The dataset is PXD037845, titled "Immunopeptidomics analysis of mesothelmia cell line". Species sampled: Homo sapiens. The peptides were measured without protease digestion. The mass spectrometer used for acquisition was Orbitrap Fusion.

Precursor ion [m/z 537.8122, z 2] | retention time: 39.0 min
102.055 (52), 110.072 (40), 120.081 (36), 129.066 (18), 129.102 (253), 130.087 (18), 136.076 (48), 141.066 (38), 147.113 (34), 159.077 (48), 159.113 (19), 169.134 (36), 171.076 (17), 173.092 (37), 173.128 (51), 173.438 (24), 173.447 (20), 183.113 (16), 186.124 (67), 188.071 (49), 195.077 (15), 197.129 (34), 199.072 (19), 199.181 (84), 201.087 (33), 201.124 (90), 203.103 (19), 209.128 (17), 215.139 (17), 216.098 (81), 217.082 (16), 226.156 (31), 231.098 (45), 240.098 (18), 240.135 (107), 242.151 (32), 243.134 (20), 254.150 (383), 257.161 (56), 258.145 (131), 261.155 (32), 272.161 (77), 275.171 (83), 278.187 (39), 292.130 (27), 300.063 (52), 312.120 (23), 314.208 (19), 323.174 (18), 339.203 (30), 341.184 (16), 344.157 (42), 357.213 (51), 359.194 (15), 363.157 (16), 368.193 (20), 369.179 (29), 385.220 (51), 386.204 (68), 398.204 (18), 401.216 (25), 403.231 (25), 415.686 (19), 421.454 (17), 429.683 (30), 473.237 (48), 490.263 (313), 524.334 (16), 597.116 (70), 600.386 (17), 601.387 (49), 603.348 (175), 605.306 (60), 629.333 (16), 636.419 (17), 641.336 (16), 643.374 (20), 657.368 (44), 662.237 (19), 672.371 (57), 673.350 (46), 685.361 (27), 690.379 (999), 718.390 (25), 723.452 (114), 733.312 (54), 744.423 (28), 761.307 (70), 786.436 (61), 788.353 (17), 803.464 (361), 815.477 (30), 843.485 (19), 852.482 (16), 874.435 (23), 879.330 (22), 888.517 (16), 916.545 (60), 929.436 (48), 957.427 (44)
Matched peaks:
129.102 y1-H2O
130.087 y1-NH3
141.066 b2-H2O
147.113 y1
159.077 b2
173.128 IS-CO internal
183.113 IS-H2O internal
197.129 TL-H2O internal
201.124 IS internal
215.139 TL internal
216.098 SQ internal
254.150 b3-H2O
257.161 y2-H2O
258.145 y2-NH3
272.161 b3
275.171 y2
314.208 LIS internal
344.157 SQQ internal
385.220 y3-H2O
386.204 y3-NH3
403.231 y3
473.237 y4-NH3
490.263 y4
603.348 y5
672.371 y6-H2O
673.350 y6-NH3
690.379 y6
786.436 y7-NH3
803.464 y7
916.545 y8
Leading candidate: GTLISISQQK
Chance of being right: 0.99
Formula: C46H83N13O16
Error: +1.6 ppm
Backbone bonds with an ion: 8 of 9
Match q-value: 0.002
Measured neutral mass: 1073.610 Da
Residues whose order the peaks leave open: G1-T2